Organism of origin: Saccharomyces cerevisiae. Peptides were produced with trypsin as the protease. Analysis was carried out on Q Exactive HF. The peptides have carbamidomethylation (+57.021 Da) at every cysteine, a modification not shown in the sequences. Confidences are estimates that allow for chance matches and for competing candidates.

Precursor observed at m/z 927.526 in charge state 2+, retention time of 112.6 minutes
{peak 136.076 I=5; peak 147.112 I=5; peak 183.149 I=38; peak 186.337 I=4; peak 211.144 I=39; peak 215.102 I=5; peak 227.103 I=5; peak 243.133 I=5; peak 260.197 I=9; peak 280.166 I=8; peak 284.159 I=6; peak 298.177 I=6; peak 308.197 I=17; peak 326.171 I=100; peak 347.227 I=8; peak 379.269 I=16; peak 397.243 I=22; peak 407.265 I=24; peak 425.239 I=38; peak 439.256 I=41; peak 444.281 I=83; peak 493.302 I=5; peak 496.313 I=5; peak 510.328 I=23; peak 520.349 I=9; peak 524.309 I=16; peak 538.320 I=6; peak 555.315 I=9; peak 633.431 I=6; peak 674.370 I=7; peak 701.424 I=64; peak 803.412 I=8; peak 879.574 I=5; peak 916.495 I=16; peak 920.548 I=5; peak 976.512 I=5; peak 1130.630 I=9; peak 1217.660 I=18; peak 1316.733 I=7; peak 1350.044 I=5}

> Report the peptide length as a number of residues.
17 residues.

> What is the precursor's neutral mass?
The expression (m/z − 1.00728) × 2 evaluates to 1853.037 Da.

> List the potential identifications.
LPLDVVSTILETEPSLK
Posterior probability: 0.98

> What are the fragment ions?
147.112 = y1 | 183.149 = a2 | 211.144 = b2 | 215.102 = int DV | 227.103 = int EP | 243.133 = int LE | 260.197 = y2 | 280.166 = int PSL-H2O | 298.177 = int PSL | 326.171 = int PLD | 347.227 = y3 | 425.239 = int PLDV | 439.256 = b4 | 444.281 = y4 | 510.328 = a5 | 524.309 = int PLDVV | 538.320 = b5 | 555.315 = y5-H2O | 674.370 = y6 | 803.412 = y7 | 916.495 = y8 | 920.548 = b9-H2O | 1130.630 = y10 | 1217.660 = y11 | 1316.733 = y12

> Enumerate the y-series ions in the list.
y1, y2, y3, y4, y6, y7, y8, y10, y11 and y12.

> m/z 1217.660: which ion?
You are looking at y11 at m/z 1217.660, which corresponds to the last 11 residues (STILETEPSLK), charge 1+.

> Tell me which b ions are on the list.
b2, b4 and b5.

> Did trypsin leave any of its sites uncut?
No site was missed.